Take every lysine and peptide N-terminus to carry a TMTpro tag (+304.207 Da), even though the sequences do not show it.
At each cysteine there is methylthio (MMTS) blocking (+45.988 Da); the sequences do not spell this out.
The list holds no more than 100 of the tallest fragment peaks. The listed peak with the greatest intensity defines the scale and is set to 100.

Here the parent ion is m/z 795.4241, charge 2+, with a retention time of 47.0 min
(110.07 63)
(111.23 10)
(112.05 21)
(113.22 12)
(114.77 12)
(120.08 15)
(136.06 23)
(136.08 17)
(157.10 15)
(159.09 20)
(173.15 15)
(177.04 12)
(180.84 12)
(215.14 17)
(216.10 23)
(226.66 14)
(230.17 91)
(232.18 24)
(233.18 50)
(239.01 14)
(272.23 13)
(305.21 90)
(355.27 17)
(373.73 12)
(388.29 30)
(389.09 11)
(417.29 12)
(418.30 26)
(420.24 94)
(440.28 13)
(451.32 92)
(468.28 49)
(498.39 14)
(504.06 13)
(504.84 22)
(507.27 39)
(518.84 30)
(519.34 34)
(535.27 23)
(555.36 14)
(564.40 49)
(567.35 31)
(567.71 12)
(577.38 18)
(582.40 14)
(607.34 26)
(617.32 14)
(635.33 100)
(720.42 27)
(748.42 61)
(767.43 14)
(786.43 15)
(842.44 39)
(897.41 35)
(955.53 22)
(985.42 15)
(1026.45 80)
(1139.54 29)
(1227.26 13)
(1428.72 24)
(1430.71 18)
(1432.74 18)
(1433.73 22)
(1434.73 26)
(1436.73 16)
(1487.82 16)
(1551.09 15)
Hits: {"DSQICELK": 0.99}
Molecular formula: C55[13C]14H118N12[15N]4O21S2
Calculated monoisotopic mass: 1588.8450 Da
Matched intensity: 43%
Cleavages seen: 7 of 7
Measured neutral mass: 1588.834 Da
Matched peaks: 635.33 [b3]; 420.24 [b1]; 451.32 [y1]; 305.21 [whole tag]; 1026.45 [b6]; 748.42 [b4]; 564.40 [y2]; 842.44 [y4]; 507.27 [b2]; 897.41 [b5]; 1139.54 [b7]; 720.42 [a4]; 607.34 [a3]; 955.53 [y5]; 786.43 [p-H2O++]; 617.32 [b3-H2O]

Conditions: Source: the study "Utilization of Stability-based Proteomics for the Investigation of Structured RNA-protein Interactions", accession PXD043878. The specimen is from Homo sapiens. The sample: strain: LNCaP; material: nuclear lysate. Digestion of the proteins employed trypsin. Setup: Orbitrap Exploris 480, HCD.